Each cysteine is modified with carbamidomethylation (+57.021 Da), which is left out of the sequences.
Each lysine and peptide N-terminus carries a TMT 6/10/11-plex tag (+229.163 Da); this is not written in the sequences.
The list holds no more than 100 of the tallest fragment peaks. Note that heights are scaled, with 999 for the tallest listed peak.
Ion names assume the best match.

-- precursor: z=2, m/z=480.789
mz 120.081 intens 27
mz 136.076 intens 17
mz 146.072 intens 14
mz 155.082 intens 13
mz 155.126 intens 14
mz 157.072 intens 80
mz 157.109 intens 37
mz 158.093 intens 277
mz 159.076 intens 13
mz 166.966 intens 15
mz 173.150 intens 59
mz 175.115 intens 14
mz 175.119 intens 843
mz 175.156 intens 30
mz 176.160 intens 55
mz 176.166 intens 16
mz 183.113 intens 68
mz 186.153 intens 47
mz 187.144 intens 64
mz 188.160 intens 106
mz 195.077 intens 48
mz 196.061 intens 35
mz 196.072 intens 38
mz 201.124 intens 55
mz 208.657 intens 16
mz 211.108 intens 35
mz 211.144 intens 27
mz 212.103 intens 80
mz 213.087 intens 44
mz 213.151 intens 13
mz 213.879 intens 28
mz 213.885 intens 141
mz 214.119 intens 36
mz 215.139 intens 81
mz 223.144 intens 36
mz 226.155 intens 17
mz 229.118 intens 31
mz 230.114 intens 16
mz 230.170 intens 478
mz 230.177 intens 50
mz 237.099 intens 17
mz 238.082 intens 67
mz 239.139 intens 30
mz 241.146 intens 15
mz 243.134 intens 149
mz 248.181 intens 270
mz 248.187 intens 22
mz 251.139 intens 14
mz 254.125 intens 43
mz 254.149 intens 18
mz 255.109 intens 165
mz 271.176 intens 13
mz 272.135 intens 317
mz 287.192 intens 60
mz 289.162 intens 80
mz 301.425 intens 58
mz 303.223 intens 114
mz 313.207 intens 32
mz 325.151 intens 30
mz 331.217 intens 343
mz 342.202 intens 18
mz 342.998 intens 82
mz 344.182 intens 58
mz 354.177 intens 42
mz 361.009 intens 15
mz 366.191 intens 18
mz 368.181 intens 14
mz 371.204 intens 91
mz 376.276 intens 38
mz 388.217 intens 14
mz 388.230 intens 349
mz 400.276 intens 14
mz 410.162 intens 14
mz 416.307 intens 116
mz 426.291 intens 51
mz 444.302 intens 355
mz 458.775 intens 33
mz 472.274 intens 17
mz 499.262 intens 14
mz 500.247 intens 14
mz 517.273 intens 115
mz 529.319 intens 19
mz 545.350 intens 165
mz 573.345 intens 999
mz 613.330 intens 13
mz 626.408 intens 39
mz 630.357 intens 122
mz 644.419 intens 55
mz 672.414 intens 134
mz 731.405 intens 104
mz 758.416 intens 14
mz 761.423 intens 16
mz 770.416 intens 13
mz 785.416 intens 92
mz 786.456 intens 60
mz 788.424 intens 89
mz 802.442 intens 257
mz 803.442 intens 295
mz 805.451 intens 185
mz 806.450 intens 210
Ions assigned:
  157.109 y1-H2O+
  158.093 y1-NH3+
  175.119 y1+
  230.170 tag ion
  303.223 a1+
  331.217 b1+
  472.274 prec-NH3++
  499.262 b3-H2O+
  517.273 b3+
  573.345 y5+
  613.330 y6-NH3+
  630.357 b4+
  786.456 b6+
Candidate: TGEIGVR - medium, 80% / something else - very low, 20%
Measured neutral mass: 959.563 Da

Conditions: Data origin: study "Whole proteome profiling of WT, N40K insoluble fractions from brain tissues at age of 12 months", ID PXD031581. Origin (species): Mus musculus. The sample: run type: fraction series; material: hippocampus; time: 12 months of age; extract: RIPA-insoluble fraction (8 M urea, 2% SDS); tmt mix: wild type and N40K transgenic; fraction: 35. Peptides were generated by digestion with trypsin. Tandem mass spectra were obtained on Q Exactive HF by means of HCD fragmentation.